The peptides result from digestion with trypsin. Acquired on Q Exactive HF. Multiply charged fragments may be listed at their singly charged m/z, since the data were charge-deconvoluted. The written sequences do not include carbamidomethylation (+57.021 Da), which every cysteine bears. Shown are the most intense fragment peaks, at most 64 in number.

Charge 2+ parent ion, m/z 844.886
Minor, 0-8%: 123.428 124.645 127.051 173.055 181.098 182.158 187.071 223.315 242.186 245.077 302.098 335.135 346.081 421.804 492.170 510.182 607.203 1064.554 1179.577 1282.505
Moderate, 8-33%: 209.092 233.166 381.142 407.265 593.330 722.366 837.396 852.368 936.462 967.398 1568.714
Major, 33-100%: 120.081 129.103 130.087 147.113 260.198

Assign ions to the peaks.
147.113 (y1 +K), 260.198 (y2 +I), 407.265 (y3 +F), 593.330 (y5 +GE), 722.366 (y6 +E), 837.396 (y7 +D), 936.462 (y8 +V), 1064.554 (y9 +K), 1179.577 (y10 +D), 209.092 (b2 +[-17.0265]-QP), 381.142 (b4 +GD), 510.182 (b5 +E), 852.368 (b8 +DKV), 967.398 (b9 +D), 1282.505 (b12 +EGE), 129.103 (y1-H2O), 130.087 (y1-NH3), 242.186 (y2-H2O), 492.170 (b5-H2O), 607.203 (b6-H2O), 181.098 (a2), 173.055 (internal GD), 187.071 (internal EG), 245.077 (internal DE), 302.098 (internal GDE), 120.081 (imm(F))

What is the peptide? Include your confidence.
- [-17.0265]-QPGDEDKVDEGEFIK (99%)

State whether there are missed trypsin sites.
Count: 1. Location: after K7.

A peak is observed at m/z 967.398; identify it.
The peak at m/z 967.398 is b9: the first 9 residues (QPGDEDKVD), charge 1+.

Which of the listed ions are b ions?
b2, b4, b5, b8, b9 and b12.

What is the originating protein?
Protein kinase domain-containing protein (SMACR_00176, A0A8S9A4I5), residues 300 to 314.